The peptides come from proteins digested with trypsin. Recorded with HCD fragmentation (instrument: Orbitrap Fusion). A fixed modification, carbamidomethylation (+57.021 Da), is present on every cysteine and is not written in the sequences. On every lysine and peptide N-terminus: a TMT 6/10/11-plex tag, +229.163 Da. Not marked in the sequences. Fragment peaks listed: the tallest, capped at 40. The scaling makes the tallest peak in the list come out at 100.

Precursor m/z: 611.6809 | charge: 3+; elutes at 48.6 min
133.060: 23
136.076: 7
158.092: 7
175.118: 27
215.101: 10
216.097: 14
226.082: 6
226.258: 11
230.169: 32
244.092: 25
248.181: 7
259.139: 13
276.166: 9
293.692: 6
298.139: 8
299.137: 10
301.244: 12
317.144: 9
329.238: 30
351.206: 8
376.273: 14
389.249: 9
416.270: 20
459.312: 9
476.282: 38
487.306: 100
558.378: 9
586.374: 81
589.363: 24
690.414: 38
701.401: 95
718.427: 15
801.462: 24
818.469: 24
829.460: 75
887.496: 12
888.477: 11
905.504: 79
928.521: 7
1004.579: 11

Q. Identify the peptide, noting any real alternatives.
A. VSAVDQVSQTISLTR
Estimated confidence: 0.99

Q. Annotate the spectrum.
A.
158.092	y1-NH3
175.118	y1
215.101	internal-VD
216.097	internal-SQ
230.169	cleaved tag
244.092	internal-DQ
259.139	y2-NH3
276.166	y2
299.137	internal-SQT-H2O
301.244	a1
317.144	internal-SQT
329.238	b1
389.249	y3
416.270	b2
459.312	a3
476.282	y4
487.306	b3
558.378	a4
586.374	b4
589.363	y5
690.414	y6
701.401	b5
801.462	a6
818.469	y7
829.460	b6
887.496	y8-H2O
888.477	y8-NH3
905.504	y8
928.521	b7
1004.579	y9

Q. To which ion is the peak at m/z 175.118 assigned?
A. m/z 175.118 = y1; the last residue (R), charge 1+.

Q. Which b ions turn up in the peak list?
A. b1, b2, b3, b4, b5, b6 and b7.